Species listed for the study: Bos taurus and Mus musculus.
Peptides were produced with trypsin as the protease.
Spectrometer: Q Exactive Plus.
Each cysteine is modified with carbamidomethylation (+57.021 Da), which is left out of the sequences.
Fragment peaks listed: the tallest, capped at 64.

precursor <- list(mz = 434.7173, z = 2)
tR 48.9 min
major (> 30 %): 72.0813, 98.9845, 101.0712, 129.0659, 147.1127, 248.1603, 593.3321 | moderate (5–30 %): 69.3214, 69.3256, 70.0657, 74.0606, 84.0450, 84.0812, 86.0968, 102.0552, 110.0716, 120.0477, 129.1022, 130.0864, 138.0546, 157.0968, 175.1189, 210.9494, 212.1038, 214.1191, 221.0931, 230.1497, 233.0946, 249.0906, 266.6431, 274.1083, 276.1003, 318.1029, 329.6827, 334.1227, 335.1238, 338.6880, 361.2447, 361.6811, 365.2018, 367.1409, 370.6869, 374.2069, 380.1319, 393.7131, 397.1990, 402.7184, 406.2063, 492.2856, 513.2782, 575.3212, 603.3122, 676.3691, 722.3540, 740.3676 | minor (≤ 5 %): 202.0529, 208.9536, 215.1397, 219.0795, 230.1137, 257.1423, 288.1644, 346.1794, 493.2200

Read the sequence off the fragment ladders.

The neutral mass is 867.420 Da for the 2+ precursor at m/z 434.7173.

y series read C-terminus first; origin at water plus a proton (19.018):
y1 147.1127: +128.0949 = K
y2 248.1603: +101.0476 = T
y3 361.2447: +113.0844 = L/I
y4 492.2856: +131.0409 = M
y5 593.3321: +101.0465 = T
y6 740.3676: +147.0355 = M(+15.99)
From: last y ion; to: whole peptide (MH+); difference: 128.06 = a gap that may be Q, or A + G (this step gives no order)

Take a proton (1.007) as the start and read the b series from the N-terminus:
b ion 129.0659: +128.0586 = a gap that may be Q, or A + G (this step gives no order)
b ion 276.1003: +147.0344 = M(+15.99)

That gives <gap 128.0586>M[Oxidation]TMLTK; these steps do not settle the rest. I and L are not distinguished.

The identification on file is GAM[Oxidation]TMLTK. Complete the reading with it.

GA accounts for the 128.0586 gap (calc. 128.059).
Its calculated mass is 867.419 Da, and the precursor gives 867.420.

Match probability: 0.99
Fragment annotation:
- a2, 101.0712
- b2, 129.0659
- y5, 593.3321
- y2, 248.1603
- y1, 147.1127
- y6, 740.3676
- y1-H2O, 129.1022
- immonium L/I, 86.0968
- y4, 492.2856
- y6-H2O²⁺, 361.6811
- y3, 361.2447
- immonium K-NH3, 84.0812
- y1-NH3, 130.0864
- y6-CH4SO²⁺, 338.6880
- y6-CH4SO, 676.3691
- int. M[Oxidation]T-CO, 221.0931
- y6²⁺, 370.6869
- y5-H2O, 575.3212
- int. M[Oxidation]T, 249.0906
- immonium T, 74.0606
- y7-CH4SO²⁺, 374.2069
- y7-H2O²⁺, 397.1990
- b3, 276.1003
- y2-H2O, 230.1497
- int. M[Oxidation]TM, 380.1319
- y6-H2O, 722.3540
- precursor-CH4SO²⁺, 402.7184
- int. TM, 233.0946
- b3-CH4SO, 212.1038
- y7²⁺, 406.2063
- int. TML, 346.1794
- int. LT, 215.1397
- y5-H2O²⁺, 288.1644
- int. AM[Oxidation], 219.0795